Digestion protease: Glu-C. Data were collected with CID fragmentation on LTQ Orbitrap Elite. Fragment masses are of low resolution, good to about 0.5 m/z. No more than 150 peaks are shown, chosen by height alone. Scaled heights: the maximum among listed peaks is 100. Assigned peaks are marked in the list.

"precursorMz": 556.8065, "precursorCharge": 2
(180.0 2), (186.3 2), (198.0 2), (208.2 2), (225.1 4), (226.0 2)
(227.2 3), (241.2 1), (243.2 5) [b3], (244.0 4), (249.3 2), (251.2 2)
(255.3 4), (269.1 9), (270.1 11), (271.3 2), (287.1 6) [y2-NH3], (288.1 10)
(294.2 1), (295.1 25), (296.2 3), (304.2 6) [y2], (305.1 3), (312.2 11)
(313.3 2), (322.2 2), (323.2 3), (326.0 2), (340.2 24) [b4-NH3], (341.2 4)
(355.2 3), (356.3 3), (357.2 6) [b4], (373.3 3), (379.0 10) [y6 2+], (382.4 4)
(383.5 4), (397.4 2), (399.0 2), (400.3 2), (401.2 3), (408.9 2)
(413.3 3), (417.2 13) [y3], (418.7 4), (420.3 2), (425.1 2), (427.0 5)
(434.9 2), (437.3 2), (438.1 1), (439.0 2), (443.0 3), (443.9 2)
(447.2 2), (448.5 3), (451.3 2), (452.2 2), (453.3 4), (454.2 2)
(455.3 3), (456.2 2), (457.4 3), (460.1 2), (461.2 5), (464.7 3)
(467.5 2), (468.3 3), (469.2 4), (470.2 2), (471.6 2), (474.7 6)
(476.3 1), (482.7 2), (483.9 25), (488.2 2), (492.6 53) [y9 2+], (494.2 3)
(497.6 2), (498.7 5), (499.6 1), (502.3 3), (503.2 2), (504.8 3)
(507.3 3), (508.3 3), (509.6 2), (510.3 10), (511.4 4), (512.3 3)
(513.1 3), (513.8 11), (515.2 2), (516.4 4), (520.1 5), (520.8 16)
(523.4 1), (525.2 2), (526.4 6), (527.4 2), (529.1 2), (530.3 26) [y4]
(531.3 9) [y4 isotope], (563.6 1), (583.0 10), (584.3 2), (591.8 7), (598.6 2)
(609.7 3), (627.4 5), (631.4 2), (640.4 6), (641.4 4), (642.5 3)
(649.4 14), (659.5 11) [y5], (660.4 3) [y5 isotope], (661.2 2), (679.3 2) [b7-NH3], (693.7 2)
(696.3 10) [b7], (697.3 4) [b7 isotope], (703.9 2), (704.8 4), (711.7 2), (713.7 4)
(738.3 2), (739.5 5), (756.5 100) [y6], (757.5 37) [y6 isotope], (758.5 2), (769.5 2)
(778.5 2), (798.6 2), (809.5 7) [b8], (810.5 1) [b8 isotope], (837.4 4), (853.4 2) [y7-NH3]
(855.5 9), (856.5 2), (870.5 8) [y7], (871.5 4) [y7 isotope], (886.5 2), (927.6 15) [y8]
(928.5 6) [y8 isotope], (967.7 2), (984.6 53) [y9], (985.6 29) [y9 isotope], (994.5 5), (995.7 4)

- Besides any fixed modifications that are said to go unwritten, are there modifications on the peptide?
  No, none to report.

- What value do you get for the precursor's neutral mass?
  1111.598 Da, from (m/z − 1.00728) × 2.

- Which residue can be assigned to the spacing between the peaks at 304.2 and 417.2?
  A gap of 113.0 fits leucine or isoleucine (L/I), residue mass 113.1.

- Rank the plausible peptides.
  KGGNPEIIRE (prob. 99%)

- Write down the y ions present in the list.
  y2, y3, y4, y5, y6, y7, y8 and y9.

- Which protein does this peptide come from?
  Serine--tRNA ligase, cytoplasmic (SPAC29A4.15, O14018), residues 11 to 20.

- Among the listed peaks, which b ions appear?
  b3, b4, b7 and b8.

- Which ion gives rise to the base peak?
  The ion y6 accounts for m/z 756.5: the last 6 residues (PEIIRE), charge 1+.